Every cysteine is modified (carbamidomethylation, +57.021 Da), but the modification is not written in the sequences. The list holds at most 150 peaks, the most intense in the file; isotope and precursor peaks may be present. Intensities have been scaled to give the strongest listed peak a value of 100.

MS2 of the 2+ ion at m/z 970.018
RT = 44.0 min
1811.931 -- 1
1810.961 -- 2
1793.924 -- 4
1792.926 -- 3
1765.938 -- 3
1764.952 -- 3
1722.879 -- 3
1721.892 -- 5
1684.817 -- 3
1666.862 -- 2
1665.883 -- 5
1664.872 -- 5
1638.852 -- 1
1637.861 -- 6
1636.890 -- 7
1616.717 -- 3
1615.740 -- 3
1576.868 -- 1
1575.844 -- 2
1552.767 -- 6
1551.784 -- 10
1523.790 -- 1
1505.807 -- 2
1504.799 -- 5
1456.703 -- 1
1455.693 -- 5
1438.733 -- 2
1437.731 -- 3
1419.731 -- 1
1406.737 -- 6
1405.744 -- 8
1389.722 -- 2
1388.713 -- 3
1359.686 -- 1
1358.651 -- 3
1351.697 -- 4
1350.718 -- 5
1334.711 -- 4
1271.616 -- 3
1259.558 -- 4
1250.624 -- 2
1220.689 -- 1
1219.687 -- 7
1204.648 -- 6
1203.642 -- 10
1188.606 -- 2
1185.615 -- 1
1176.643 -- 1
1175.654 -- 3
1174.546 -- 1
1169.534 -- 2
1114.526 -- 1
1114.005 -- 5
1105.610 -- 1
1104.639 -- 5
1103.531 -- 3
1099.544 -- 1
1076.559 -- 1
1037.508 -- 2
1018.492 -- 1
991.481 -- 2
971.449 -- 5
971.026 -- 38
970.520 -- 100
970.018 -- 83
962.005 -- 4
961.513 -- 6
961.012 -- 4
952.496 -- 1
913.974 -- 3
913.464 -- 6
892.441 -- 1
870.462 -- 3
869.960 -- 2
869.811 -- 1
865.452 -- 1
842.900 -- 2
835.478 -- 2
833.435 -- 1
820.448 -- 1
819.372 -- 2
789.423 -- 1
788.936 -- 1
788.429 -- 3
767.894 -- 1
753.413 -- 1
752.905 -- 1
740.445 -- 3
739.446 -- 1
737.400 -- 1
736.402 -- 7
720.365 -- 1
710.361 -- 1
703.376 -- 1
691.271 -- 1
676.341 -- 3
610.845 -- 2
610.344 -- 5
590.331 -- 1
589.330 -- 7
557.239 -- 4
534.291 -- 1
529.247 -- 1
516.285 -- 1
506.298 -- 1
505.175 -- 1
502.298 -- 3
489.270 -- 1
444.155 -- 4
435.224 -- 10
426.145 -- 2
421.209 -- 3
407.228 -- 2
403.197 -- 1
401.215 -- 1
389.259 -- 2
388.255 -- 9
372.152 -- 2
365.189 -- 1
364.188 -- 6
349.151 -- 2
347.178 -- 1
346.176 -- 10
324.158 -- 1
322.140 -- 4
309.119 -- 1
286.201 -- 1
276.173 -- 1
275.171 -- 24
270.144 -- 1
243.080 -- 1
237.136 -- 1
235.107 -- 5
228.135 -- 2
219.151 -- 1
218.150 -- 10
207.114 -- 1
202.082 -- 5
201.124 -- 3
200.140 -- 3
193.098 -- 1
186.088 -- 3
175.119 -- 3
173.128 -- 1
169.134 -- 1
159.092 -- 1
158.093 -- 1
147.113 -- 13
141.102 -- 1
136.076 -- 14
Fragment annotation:
immonium Y 136.076
y1 147.113
a2 173.128
y2-H2O 200.140
b2 201.124
internal SN 202.082
internal YA-CO 207.114
y2 218.150
y2 iso1 219.151
internal NI 228.135
internal YA 235.107
y3 275.171
y3 iso1 276.173
internal SYA 322.140
b3-H2O 346.176
b3-H2O iso1 347.178
internal FSN 349.151
b3 364.188
b3 iso1 365.189
y4 388.255
y4 iso1 389.259
a4 407.228
internal SYAV 421.209
b4 435.224
y5 502.298
a5 506.298
b5-H2O 516.285
b5 534.291
y6 589.330
y6 iso1 590.331
y11 2+ 610.344
y11 2+ iso1 610.845
y13 2+ 703.376
b13-H2O 2+ 710.361
b7 720.365
y7 736.402
y7 iso1 737.400
y14 2+ 752.905
y14 2+ iso1 753.413
b14-NH3 2+ 767.894
y15 2+ 788.429
y15 2+ iso1 788.936
y8 835.478
y16 2+ 869.960
y16 2+ iso1 870.462
y17 2+ 913.464
parent-H2O 2+ 961.012
parent-NH3 2+ 961.513
parent 2+ 970.018
parent 2+ iso1 970.520
parent 2+ iso2 971.026
b9 991.481
y10 1104.639
b11-H2O 1185.615
b11 1203.642
b11 iso1 1204.648
y11 1219.687
y11 iso1 1220.689
y12 1334.711
b12 1350.718
y13-NH3 1388.713
y13-NH3 iso1 1389.722
y13 1405.744
y13 iso1 1406.737
b13-H2O 1419.731
b13 1437.731
b13 iso1 1438.733
y14 1504.799
y14 iso1 1505.807
a14 1523.790
b14 1551.784
y15 1575.844
b15 1664.872
b15 iso1 1665.883
b16 1721.892
b17 1792.926
b17 iso1 1793.924
Best match: LSYAVADDRLVFSNIGAK (0.99)
Elemental formula: C87H139N23O27; Calculated monoisotopic mass: 1938.0211 Da; Intensity explained: 77%; Bond coverage: 17 of 17; From protein: Cyclic nucleotide-binding domain protein (MXAN_6249, Q1CYZ5); Residues: 62-79; Species: Myxococcus xanthus; Neutral mass: 1938.021 Da; Order not shown by the fragments: none

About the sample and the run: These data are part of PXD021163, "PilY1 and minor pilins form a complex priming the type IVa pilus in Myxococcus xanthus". The sample was obtained from Myxococcus xanthus DK 1622. Recorded for this sample: strain: DK1622 derivative. The protein sample was treated with trypsin for digestion. Spectra from Q Exactive.